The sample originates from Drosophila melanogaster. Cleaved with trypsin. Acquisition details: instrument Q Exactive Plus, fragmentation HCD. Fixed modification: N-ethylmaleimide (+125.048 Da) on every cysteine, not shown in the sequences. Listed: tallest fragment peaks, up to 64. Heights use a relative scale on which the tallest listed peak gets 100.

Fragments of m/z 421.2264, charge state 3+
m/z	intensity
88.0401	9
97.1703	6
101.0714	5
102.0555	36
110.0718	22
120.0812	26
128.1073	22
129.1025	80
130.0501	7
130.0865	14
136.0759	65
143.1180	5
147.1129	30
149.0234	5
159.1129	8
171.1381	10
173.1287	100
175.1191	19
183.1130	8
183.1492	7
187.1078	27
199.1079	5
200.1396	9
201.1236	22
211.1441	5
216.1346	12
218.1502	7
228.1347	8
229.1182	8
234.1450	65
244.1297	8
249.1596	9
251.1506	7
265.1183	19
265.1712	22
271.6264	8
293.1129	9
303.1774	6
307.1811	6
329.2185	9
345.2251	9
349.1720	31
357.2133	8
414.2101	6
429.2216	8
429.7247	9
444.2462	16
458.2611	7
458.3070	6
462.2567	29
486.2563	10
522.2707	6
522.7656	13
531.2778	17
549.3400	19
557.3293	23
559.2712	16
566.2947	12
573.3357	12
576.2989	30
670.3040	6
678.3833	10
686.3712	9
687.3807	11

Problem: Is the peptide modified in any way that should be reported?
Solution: Modifications to report: none.

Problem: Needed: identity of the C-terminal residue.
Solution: Lysine [K].

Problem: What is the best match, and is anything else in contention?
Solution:
- SLKDLENLDSK	0.99

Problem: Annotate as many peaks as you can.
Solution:
147.11: y1
234.15: y2
349.17: y3
462.26: y4
576.30: y5
531.28: y9++
201.12: b2
329.22: b3
444.25: b4
557.33: b5
686.37: b6
129.10: y1-H2O
130.09: y1-NH3
216.13: y2-H2O
559.27: y5-NH3
522.27: y9-H2O++
522.77: y9-NH3++
183.11: b2-H2O
173.13: a2
200.14: internal-NL-CO
228.13: internal-NL
229.12: internal-DL
244.13: internal-KD
357.21: internal-LKD
486.26: internal-KDLE
88.04: imm(D)
102.06: imm(E)

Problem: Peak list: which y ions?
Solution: y1, y2, y3, y4, y5 and y9.

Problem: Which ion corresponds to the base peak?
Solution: m/z 173.1287 corresponds to a2, i.e. the first 2 residues (SL), charge 1+, minus CO.

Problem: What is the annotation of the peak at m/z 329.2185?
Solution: m/z 329.2185 is labelled b3, which refers to the first 3 residues (SLK), charge 1+.